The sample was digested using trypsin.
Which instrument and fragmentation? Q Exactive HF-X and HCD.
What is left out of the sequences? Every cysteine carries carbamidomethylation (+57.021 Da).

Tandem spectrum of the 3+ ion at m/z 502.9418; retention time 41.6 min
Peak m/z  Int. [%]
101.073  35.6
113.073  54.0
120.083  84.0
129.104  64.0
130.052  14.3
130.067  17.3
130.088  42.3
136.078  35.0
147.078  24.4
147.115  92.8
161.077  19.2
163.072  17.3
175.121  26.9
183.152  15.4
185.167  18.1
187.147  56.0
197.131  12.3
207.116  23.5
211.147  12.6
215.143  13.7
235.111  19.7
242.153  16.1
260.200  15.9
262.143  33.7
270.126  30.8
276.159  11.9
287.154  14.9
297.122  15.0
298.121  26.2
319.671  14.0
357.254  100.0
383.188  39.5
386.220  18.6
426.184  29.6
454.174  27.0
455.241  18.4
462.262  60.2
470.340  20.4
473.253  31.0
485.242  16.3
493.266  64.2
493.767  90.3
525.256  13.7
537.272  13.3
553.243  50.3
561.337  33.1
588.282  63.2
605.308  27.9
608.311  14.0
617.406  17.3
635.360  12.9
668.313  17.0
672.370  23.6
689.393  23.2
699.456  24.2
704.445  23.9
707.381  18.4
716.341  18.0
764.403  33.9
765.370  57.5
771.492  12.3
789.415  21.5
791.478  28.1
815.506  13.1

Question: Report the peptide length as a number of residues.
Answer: The peptide has 14 residues.

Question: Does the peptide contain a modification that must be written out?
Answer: No, nothing to report.

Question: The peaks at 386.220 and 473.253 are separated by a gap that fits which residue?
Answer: The gap is 87.033, which matches serine (S), residue mass 87.032.

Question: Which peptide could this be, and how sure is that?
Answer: RATGSDQSSFLPLK
ID confidence: secure

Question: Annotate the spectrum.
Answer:
* 101.073 = immonium Q
* 120.083 = immonium F
* 129.104 = y1-H2O
* 130.088 = y1-NH3
* 147.115 = y1
* 260.200 = y2
* 357.254 = y3
* 386.220 = b4
* 455.241 = b5-H2O
* 470.340 = y4
* 473.253 = b5
* 588.282 = b6
* 617.406 = y5
* 704.445 = y6
* 716.341 = b7
* 791.478 = y7

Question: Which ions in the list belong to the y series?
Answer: y1, y2, y3, y4, y5, y6 and y7.

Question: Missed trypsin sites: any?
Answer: No cut occurred after R1, so the count is 1.